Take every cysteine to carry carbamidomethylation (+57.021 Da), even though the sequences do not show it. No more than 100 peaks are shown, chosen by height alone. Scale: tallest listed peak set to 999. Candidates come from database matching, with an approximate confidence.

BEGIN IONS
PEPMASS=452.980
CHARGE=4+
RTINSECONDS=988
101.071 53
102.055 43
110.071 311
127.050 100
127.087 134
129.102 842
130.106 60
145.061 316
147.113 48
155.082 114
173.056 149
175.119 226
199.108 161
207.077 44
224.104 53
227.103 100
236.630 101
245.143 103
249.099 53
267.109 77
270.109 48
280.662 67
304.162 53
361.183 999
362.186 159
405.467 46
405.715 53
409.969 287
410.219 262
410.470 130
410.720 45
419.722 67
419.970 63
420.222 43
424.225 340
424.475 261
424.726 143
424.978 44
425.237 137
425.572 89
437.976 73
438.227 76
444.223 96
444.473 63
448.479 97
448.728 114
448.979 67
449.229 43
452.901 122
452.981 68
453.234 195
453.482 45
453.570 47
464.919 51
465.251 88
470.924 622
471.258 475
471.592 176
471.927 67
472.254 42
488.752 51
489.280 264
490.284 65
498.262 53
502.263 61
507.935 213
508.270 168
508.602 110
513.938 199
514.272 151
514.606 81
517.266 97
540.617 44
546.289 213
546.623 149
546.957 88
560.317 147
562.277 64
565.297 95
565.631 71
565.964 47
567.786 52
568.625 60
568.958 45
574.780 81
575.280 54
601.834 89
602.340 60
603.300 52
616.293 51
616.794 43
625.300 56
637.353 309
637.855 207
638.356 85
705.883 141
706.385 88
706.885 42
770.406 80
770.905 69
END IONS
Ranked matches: {"DGPEHATRLNGTAKGER": 0.99}
PTMs: none
Molecular formula: C73H121N27O27
Calculated monoisotopic mass: 1807.8925 Da
Explained intensity: 74%
Cleavages seen: 12 of 16
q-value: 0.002
From protein: Segment polarity protein dishevelled homolog DVL-3 (DVL3, Q92997)
Position in protein: 150-166
Species: Homo sapiens
Precursor neutral mass: 1807.891 Da
Labelled peaks: 102.055: E immonium | 110.071: H immonium | 127.087: int. GP-CO | 145.061: a2 | 155.082: int. GP | 173.056: b2 | 175.119: y1 | 199.108: int. PE-CO | 227.103: int. PE | 236.630: y4-NH3++ | 245.143: y4++ | 249.099: int. EH-H2O | 267.109: int. EH | 270.109: b3 | 280.662: y5++ | 304.162: y2 | 361.183: y3 | 362.186: y3 isotope | 409.969: y15++++ | 410.219: y15++++ isotope | 410.470: y15++++ 2nd isotope | 410.720: y15++++ 3rd isotope | 424.225: y16++++ | 424.475: y16++++ isotope | 424.726: y16++++ 2nd isotope | 424.978: y16++++ 3rd isotope | 425.237: y12+++ | 425.572: y12+++ isotope | 448.479: precursor-H2O++++ | 448.728: precursor-NH3++++ | 448.979: precursor-NH3++++ isotope | 449.229: precursor-NH3++++ 2nd isotope | 452.981: precursor++++ | 470.924: y13+++ | 471.258: y13+++ isotope | 471.592: y13+++ 2nd isotope | 471.927: y13+++ 3rd isotope | 472.254: y4-NH3 | 489.280: y4 | 490.284: y4 isotope | 513.938: y14+++ | 514.272: y14+++ isotope | 514.606: y14+++ 2nd isotope | 546.289: y15+++ | 546.623: y15+++ isotope | 546.957: y15+++ 2nd isotope | 560.317: y5 | 565.297: y16+++ | 565.631: y16+++ isotope | 565.964: y16+++ 2nd isotope | 574.780: b11++ | 575.280: b11++ isotope | 601.834: y11++ | 602.340: y11++ isotope | 616.293: b12-H2O++ | 616.794: b12-H2O++ isotope | 625.300: b12++ | 637.353: y12++ | 637.855: y12++ isotope | 638.356: y12++ 2nd isotope | 705.883: y13++ | 706.385: y13++ isotope | 706.885: y13++ 2nd isotope | 770.406: y14++ | 770.905: y14++ isotope

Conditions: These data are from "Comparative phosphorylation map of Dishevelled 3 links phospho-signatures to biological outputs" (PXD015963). Taxonomy: Homo sapiens. The digest was prepared with trypsin. Run on LTQ Orbitrap Elite, fragmented with HCD.